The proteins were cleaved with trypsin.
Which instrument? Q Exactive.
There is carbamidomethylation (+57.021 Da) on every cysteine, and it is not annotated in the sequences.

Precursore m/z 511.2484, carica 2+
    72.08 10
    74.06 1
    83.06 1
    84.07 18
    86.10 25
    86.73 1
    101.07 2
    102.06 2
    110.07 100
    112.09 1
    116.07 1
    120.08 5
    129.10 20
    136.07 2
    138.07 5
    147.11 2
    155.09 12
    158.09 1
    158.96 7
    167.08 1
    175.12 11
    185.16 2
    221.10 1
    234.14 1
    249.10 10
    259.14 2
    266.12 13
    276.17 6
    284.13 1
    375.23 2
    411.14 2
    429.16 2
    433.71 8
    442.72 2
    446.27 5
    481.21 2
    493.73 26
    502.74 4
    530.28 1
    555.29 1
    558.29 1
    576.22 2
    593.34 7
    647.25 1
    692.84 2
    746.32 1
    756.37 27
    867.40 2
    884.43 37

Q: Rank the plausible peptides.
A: HQM[Dioxidation]FAVTR
Confidence in the match: 90%

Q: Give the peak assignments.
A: y1 (175.12), y2 (276.17), y3 (375.23), y4 (446.27), y5 (593.34), y6 (756.37), y7 (884.43), y7^2 (442.72), b2 (266.12), b3 (429.16), b4 (576.22), b5 (647.25), b6 (746.32), y1-NH3 (158.09), y2-NH3 (259.14), y7-NH3 (867.40), y7-H2O^2 (433.71), b2-NH3 (249.10), b3-H2O (411.14), precursor-NH3^2 (502.74), int M[Dioxidation]FAV (481.21), V immonium (72.08), T immonium (74.06), Q immonium (101.07), H immonium (110.07), R-NH3 immonium (112.09), F immonium (120.08)